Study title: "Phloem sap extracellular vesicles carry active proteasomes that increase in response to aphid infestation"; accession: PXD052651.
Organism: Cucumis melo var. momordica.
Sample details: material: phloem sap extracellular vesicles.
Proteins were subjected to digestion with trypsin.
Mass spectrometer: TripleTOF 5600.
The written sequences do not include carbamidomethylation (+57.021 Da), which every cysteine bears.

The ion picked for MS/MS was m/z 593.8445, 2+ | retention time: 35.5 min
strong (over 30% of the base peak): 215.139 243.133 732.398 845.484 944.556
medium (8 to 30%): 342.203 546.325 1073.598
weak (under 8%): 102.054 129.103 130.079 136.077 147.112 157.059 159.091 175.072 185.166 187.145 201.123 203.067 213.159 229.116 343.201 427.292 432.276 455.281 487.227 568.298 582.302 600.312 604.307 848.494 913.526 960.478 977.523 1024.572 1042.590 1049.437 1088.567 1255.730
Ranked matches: {"IEVIWNSVVK": 0.99}
Chemical formula: C56H91N13O15 | Calculated monoisotopic mass: 1185.6758 Da | Mass error: -1.1 ppm | Share of listed intensity explained: 87% | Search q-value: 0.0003 | Protein match: Thioredoxin reductase (E5676_scaffold139G00110, A0A5D3CMC1) | Species: Cucumis melo | Observed mass: 1185.674 Da | Residues the ladder does not order: S7-V9
Matched peaks: 102.054 -> Imm-E, 129.103 -> y1-H2O, 147.112 -> y1, 159.091 -> Imm-W, 185.166 -> internal VI-CO, 201.123 -> internal EV-CO, 213.159 -> internal VI, 215.139 -> a2, 229.116 -> internal EV, 243.133 -> b2, 342.203 -> b3, 427.292 -> a4, 432.276 -> y4, 455.281 -> b4, 487.227 -> internal WNSV, 546.325 -> y5, 732.398 -> y6, 845.484 -> y7, 944.556 -> y8, 1073.598 -> y9